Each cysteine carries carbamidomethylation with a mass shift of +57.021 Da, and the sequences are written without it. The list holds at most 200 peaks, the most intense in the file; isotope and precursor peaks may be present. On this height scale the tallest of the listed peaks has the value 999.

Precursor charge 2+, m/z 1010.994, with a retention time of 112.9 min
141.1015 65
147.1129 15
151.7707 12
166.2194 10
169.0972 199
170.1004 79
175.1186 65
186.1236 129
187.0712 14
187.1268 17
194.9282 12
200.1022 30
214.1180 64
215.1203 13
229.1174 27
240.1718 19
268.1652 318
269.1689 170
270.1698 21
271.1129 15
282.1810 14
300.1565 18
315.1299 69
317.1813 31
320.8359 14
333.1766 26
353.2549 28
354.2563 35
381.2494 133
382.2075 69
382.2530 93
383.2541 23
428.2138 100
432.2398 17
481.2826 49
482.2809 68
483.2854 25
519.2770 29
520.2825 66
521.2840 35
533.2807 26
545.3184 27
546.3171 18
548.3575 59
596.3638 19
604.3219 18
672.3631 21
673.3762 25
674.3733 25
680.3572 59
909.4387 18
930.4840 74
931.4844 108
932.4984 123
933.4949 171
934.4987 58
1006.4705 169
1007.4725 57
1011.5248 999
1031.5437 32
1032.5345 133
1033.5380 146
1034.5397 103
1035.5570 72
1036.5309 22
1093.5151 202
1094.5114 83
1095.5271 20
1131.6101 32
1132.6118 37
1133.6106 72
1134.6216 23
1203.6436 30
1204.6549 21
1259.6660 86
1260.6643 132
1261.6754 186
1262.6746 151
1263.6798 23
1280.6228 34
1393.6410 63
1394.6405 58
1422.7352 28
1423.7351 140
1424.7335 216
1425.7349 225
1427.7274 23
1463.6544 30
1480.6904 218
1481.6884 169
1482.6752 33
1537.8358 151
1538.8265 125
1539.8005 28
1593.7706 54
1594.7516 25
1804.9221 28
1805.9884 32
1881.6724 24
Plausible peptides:
* IDAQISNSVSPNDFQMVR (99%)
Modified residues: none; Bond coverage: 11 of 17; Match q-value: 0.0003
Peak assignments: y1 = 175.12 | b2 = 229.12 | b3 = 300.16 | int(DAQ) = 315.13 | b4 = 428.21 | y4 = 533.28 | y5 = 680.36 | y7 = 909.44 | y8 = 1006.47 | y8 M+1 = 1007.47 | y9 = 1093.52 | y9 M+1 = 1094.51 | y12 = 1393.64 | y12 M+1 = 1394.64 | y13-NH3 = 1463.65 | y13 = 1480.69 | y13 M+1 = 1481.69 | y14 = 1593.77

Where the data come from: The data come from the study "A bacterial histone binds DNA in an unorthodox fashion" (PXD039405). Sample details: organism: Bdellovibrio bacteriovorus; material: cells; extract: whole cell extract; method: Q Exactive, HCD, 120 min gradient. Proteins were proteolysed with trypsin. Peptide fragmentation: HCD.